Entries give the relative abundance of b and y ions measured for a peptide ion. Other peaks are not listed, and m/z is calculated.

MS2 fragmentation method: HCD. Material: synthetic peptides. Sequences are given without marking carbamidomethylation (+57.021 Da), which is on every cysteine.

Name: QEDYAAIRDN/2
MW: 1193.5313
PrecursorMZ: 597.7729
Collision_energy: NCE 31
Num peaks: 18
133.061 12 y1
248.088 4 y2
258.108 16 b2
373.135 28 b3
404.189 33 y3
411.709 2 y7(2+)
517.273 35 y4
531.746 1 b9(2+)
536.199 11 b4
588.310 80 y5
607.236 7 b5
659.347 100 y6
678.273 5 b6
822.410 41 y7
937.437 38 y8
947.458 3 b8
1062.485 2 b9
1066.480 4 y9

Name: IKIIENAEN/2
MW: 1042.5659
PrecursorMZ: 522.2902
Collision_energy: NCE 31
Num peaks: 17
133.061 100 y1
242.186 21 b2
262.103 11 y2
333.140 7 y3
355.270 19 b3
356.224 5 b6(2+)
391.742 2 b7(2+)
447.183 4 y4
468.354 12 b4
576.226 6 y5
597.397 10 b5
689.310 2 y6
711.440 6 b6
782.477 20 b7
802.394 2 y7
911.520 23 b8
930.489 4 y8

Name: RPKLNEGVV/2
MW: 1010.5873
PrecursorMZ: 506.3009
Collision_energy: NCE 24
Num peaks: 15
118.086 5 y1
217.155 5 y2
254.161 10 b2
305.195 1 b5(2+)
369.716 3 b6(2+)
382.256 3 b3
398.227 10 b7(2+)
447.761 100 b8(2+)
495.340 4 b4
609.383 4 b5
738.426 7 b6
758.441 3 y7
795.447 10 b7
855.493 1 y8
894.516 8 b8

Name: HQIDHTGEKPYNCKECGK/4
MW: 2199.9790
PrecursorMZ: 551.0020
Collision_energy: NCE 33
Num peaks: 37
147.113 25 y1
204.134 22 y2
266.125 45 b2
316.151 90 b5(2+)
353.485 8 y8(3+)
364.165 46 y3
366.675 24 b6(2+)
391.170 20 y6(2+)
395.186 8 b7(2+)
436.211 10 b11(3+)
459.707 14 b8(2+)
474.225 10 b12(3+)
493.208 31 y4
494.236 100 b4
523.754 28 b9(2+)
524.238 34 y13(3+)
569.924 23 y14(3+)
570.267 26 b14(3+)
578.250 56 y9(2+)
613.281 10 b15(3+)
621.302 37 y5
631.295 23 b5
642.297 20 y10(2+)
645.961 15 y16(3+)
685.632 13 b17(3+)
688.647 26 y17(3+)
710.834 9 b12(2+)
735.329 81 y12(2+)
781.333 41 y6
785.853 71 y13(2+)
790.849 9 b13(2+)
854.897 9 b14(2+)
895.376 37 y7
911.896 8 y15(2+)
918.406 8 b8
1058.439 13 y8
1155.492 53 y9

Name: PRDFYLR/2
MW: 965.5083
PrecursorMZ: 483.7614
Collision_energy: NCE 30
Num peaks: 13
175.119 100 y1
254.161 35 b2
288.203 7 y2
340.164 5 b5(2+)
369.188 29 b3
396.706 1 b6(2+)
435.235 23 y6(2+)
451.266 8 y3
516.257 16 b4
598.335 48 y4
679.320 65 b5
713.362 73 y5
792.404 49 b6

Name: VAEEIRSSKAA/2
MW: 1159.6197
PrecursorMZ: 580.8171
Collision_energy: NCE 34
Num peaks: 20
161.092 29 y2
171.113 79 b2
289.187 8 y3
300.155 16 b3
429.198 10 b4
431.243 8 y8(2+)
463.251 3 y5
495.764 38 y9(2+)
500.775 18 b9(2+)
531.283 64 y10(2+)
536.293 100 b10(2+)
619.352 19 y6
698.383 6 b6
732.436 28 y7
785.415 7 b7
861.479 29 y8
872.447 16 b8
990.521 70 y9
1000.542 30 b9
1061.559 39 y10

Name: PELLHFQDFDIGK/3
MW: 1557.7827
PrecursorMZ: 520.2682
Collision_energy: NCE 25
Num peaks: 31
147.113 10 y1
204.134 22 y2
227.103 22 b2
295.668 21 b5(2+)
317.218 55 y3
340.187 9 b3
369.203 11 b6(2+)
411.703 1 y7(2+)
432.245 4 y4
433.232 15 b7(2+)
453.271 6 b4
485.237 20 y8(2+)
490.745 22 b8(2+)
553.767 27 y9(2+)
564.280 3 b9(2+)
579.314 11 y5
590.330 26 b5
610.309 16 y10(2+)
621.793 100 b10(2+)
666.851 70 y11(2+)
678.335 2 b11(2+)
694.341 24 y6
706.846 3 b12(2+)
731.372 74 y12(2+)
737.398 5 b6
822.399 17 y7
865.457 2 b7
969.468 16 y8
980.484 2 b8
1106.526 2 y9
1242.579 9 b10

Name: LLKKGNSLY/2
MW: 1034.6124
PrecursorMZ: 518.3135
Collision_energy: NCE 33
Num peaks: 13
182.081 81 y1
227.175 31 b2
242.186 6 b4(2+)
295.165 15 y2
371.235 15 b7(2+)
427.777 19 b8(2+)
461.771 21 y8(2+)
654.430 9 b6
681.357 29 y6
741.462 69 b7
809.452 100 y7
854.546 27 b8
922.536 30 y8

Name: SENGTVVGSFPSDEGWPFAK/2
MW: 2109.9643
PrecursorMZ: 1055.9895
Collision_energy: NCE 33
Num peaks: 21
147.113 4 y1
217.082 8 b2
218.150 12 y2
331.125 5 b3
365.218 5 y3
388.146 5 b4
462.271 100 y4
489.194 5 b5
588.262 6 b6
648.350 10 y5
687.331 2 b7
705.372 17 y6
834.414 15 y7
949.441 5 y8
1036.473 2 y9
1133.526 53 y10
1280.595 14 y11
1367.627 8 y12
1424.648 31 y13
1523.717 14 y14
1622.785 2 y15

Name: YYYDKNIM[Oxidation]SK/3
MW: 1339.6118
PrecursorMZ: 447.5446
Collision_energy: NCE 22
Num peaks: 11
234.145 1 y2
327.134 10 b2
368.705 5 y6(2+)
381.180 3 y3
426.218 8 y7(2+)
494.264 2 y4
507.750 100 y8(2+)
589.282 52 y9(2+)
608.307 4 y5
736.402 2 y6
851.429 2 y7

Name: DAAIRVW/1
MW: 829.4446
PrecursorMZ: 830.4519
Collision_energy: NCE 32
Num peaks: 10
187.071 9 b2
205.097 8 y1
258.108 38 b3
304.166 5 y2
371.193 11 b4
460.267 9 y3
527.294 38 b5
626.362 14 b6
644.388 26 y5
715.425 100 y6

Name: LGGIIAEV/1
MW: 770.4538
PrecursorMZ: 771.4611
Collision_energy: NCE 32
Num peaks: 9
171.113 5 b2
228.134 55 b3
247.129 10 y2
318.166 6 y3
341.218 100 b4
431.250 5 y4
454.302 13 b5
525.340 9 b6
654.382 6 b7

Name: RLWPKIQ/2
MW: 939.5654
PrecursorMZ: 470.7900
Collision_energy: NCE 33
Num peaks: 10
147.076 76 y1
260.160 30 y2
270.192 9 b2
388.255 5 y3
397.755 26 b6(2+)
456.272 59 b3
485.308 10 y4
553.325 7 b4
681.419 100 b5
794.504 24 b6